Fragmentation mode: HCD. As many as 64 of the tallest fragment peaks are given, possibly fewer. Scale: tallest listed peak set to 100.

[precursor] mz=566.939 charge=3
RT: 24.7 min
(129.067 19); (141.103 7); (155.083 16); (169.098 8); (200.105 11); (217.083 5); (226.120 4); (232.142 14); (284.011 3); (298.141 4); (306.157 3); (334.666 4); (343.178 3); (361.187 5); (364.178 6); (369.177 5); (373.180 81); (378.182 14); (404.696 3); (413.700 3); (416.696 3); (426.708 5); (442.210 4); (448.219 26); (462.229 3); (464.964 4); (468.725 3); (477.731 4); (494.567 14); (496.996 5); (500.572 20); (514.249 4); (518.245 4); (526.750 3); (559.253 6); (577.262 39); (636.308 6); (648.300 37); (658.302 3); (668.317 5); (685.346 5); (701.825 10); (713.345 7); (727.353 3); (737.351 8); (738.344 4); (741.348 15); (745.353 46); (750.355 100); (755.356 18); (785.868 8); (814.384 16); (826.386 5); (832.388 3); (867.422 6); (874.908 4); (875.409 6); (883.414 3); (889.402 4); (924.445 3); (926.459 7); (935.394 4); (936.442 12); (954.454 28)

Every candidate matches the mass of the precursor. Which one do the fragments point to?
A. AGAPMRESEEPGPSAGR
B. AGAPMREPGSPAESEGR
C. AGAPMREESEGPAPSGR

B. The number of matched b and y ions is 9 for A, 21 for B and 9 for C.

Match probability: 0.99
Peak identities:
ion	m/z
b2	129.067
internal AP-CO	141.103
internal PG	155.083
internal AP	169.098
b3	200.105
internal ES	217.083
internal GAP	226.120
y2	232.142
internal PAE	298.141
y3-H2O	343.178
y3	361.187
y7-H2O++	364.178
y7++	373.180
y8++	416.696
y4	448.219
b10-H2O++	468.725
b10++	477.731
y14+++	500.572
internal PMRE	514.249
y5-H2O	559.253
y5	577.262
y12++	636.308
y6	648.300
a7	685.346
y13++	701.825
b7	713.345
y14-H2O++	741.348
y7	745.353
y14++	750.355
y15++	785.868
y16++	814.384
y8	832.388
b9	867.422
y9	889.402
a10	926.459
b10-H2O	936.442
b10	954.454